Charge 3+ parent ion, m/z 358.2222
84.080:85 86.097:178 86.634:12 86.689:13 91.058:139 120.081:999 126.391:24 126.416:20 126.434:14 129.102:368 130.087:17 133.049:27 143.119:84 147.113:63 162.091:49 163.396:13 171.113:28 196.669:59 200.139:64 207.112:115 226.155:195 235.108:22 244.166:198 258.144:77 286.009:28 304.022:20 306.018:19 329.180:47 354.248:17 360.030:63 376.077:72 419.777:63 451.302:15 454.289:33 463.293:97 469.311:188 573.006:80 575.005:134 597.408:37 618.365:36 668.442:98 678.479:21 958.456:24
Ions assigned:
| m/z | ion |
|---|---|
| 84.080 | immonium K-NH3 |
| 86.097 | immonium L/I |
| 120.081 | immonium F |
| 129.102 | y1-H2O |
| 130.087 | y1-NH3 |
| 143.119 | int(GL-CO) |
| 147.113 | y1 |
| 171.113 | int(GL) |
| 200.139 | int(AK) |
| 207.112 | a2 |
| 226.155 | y2-H2O |
| 235.108 | b2 |
| 244.166 | y2 |
| 258.144 | int(SGL) |
| 329.180 | int(SGLA) |
| 354.248 | y3-H2O |
| 419.777 | y8++ |
| 451.302 | y4-H2O |
| 454.289 | y9-H2O++ |
| 463.293 | y9++ |
| 469.311 | y4 |
| 597.408 | y5 |
| 668.442 | y6 |
Top hit: FSGLAKPKPK (confidence 0.99)
PTMs: none; Precursor mass error: +0.7 ppm; Intensity explained: 78%; Source protein: DNA topoisomerase 2 (SMACR_01010, A0A8S8ZW60); Residues: 1350-1359; Protein's organism: Sordaria macrospora; Order not fixed by the main ion series: G3-L4, P7-K8

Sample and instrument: Sample species: Sordaria macrospora. The sample: strain: R19027 (wild type); genotype: wild type; genome: PRJNA391581; material: mycelium; time: 7 days; medium: BMM liquid medium; method: trypsin digestion, pH 8. Enzyme used for proteolysis: trypsin.